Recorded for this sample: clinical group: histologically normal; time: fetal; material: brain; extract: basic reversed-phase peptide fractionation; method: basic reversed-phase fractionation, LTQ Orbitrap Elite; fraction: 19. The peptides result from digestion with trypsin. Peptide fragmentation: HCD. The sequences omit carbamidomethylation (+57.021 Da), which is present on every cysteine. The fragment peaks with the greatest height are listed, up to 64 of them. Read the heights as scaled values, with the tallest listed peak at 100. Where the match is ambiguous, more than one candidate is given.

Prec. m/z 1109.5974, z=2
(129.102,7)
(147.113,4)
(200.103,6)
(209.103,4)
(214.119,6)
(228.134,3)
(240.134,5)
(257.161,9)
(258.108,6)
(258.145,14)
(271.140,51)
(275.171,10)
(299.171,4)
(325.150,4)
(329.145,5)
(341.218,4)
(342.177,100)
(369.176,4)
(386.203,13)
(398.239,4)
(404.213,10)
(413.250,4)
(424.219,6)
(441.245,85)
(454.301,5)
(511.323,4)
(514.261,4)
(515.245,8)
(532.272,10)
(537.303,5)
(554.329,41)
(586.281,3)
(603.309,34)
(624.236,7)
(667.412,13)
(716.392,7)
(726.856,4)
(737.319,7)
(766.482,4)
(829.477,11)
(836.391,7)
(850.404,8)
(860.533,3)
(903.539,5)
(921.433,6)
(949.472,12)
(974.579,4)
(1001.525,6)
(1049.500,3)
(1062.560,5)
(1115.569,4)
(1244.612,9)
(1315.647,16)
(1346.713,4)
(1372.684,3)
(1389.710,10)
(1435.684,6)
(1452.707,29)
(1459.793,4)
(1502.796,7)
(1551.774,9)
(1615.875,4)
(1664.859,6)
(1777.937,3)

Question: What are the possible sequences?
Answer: (+43.01)-GLGAVILVHAENGDLIAQEQK, near certain

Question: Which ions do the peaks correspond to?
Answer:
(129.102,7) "y1-H2O"
(147.113,4) "y1"
(200.103,6) "int. AQ"
(209.103,4) "int. HA"
(214.119,6) "b2"
(228.134,3) "int. GAV"
(240.134,5) "unassigned"
(257.161,9) "y2-H2O"
(258.108,6) "int. QE"
(258.145,14) "y2-NH3"
(271.140,51) "b3"
(275.171,10) "y2"
(299.171,4) "unassigned"
(325.150,4) "unassigned"
(329.145,5) "int. AQE"
(341.218,4) "int. LGAV"
(342.177,100) "b4"
(369.176,4) "unassigned"
(386.203,13) "y3-H2O"
(398.239,4) "unassigned"
(404.213,10) "y3"
(413.250,4) "a5"
(424.219,6) "unassigned"
(441.245,85) "b5"
(454.301,5) "unassigned"
(511.323,4) "unassigned"
(514.261,4) "y4-H2O"
(515.245,8) "y4-NH3"
(532.272,10) "y4"
(537.303,5) "unassigned"
(554.329,41) "b6"
(586.281,3) "y5-NH3"
(603.309,34) "y5"
(624.236,7) "unassigned"
(667.412,13) "b7"
(716.392,7) "y6"
(726.856,4) "y13(2+)"
(737.319,7) "unassigned"
(766.482,4) "b8"
(829.477,11) "y7"
(836.391,7) "unassigned"
(850.404,8) "unassigned"
(860.533,3) "unassigned"
(903.539,5) "b9"
(921.433,6) "unassigned"
(949.472,12) "unassigned"
(974.579,4) "b10"
(1001.525,6) "y9"
(1049.500,3) "unassigned"
(1062.560,5) "unassigned"
(1115.569,4) "y10"
(1244.612,9) "y11"
(1315.647,16) "y12"
(1346.713,4) "unassigned"
(1372.684,3) "b14-NH3"
(1389.710,10) "b14"
(1435.684,6) "y13-NH3"
(1452.707,29) "y13"
(1459.793,4) "unassigned"
(1502.796,7) "b15"
(1551.774,9) "y14"
(1615.875,4) "b16"
(1664.859,6) "y15"
(1777.937,3) "y16"